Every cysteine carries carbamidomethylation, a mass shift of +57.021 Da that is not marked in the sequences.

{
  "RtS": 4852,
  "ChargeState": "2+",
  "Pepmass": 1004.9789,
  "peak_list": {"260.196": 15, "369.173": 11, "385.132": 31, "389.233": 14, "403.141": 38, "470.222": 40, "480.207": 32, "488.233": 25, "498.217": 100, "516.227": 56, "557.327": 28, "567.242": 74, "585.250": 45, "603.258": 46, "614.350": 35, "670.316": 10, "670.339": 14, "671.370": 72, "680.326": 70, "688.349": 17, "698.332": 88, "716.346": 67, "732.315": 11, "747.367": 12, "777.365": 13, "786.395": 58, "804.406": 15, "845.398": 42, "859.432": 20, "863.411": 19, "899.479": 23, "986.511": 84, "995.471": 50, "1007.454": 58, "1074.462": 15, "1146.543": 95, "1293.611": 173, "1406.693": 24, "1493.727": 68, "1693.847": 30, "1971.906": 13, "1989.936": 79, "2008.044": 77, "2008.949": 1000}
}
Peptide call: EGESISIFCSLDGGPAELK
Assignment confidence: confident
Not ruled out: none in contention
Mods: only the fixed ones; Elemental formula: C86H137N21O32S; Precursor error: -1.3 ppm; Neutral mass: 2007.943 Da; Residues whose order the peaks leave open: E1-E3, P15-E17, L18-K19
Annotated peaks: y2 at 260.196, y5 at 557.327, y6 at 614.350, y7 at 671.370, y8 at 786.395, y9 at 899.479, y10 at 986.511, y11 at 1146.543, y12 at 1293.611, y13 at 1406.693, y14 at 1493.727, y14++ at 747.367, y16 at 1693.847, b4 at 403.141, b5 at 516.227, b6 at 603.258, b7 at 716.346, b8 at 863.411, b4-H2O at 385.132, b5-H2O at 498.217, b6-H2O at 585.250, b7-H2O at 698.332, b8-H2O at 845.398, a5 at 488.233, a7 at 688.349, p at 2008.949

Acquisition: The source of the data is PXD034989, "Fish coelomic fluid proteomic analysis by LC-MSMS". Proteins were cut into peptides with trypsin. Measured on timsTOF Pro.